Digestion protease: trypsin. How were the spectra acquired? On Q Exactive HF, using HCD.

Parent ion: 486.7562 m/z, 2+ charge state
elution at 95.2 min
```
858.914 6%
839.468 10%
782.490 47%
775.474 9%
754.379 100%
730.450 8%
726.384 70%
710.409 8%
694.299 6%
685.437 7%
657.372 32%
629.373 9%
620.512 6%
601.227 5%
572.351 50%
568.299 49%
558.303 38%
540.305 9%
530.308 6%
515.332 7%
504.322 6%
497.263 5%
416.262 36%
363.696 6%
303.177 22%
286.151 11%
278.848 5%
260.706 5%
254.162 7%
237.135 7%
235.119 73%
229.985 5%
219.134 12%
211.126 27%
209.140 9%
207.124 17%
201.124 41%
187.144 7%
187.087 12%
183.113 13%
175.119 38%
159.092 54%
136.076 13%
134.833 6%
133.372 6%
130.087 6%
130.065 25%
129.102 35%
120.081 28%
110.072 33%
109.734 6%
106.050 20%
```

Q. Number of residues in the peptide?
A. 8 residues in total.

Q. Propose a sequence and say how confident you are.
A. RPWGAWLS
Posterior probability: 98%

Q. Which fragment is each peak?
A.
- 106.050: y1
- 159.092: Imm-W
- 201.124: y2-H2O
- 219.134: y2
- 237.135: b2-NH3
- 254.162: b2
- 497.263: b4
- 540.305: a5
- 568.299: b5
- 726.384: a6
- 754.379: b6

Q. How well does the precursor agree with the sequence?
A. From the calculated m/z, 486.7561, an error of +0.1 ppm follows.

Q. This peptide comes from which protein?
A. GTPase IMAP family member 1 (GIMAP1, Q8WWP7), residues 254 to 261.

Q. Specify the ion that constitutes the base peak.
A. That's b6 at m/z 754.379, in other words the first 6 residues (RPWGAW), charge 1+.

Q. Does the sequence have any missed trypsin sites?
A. There are none.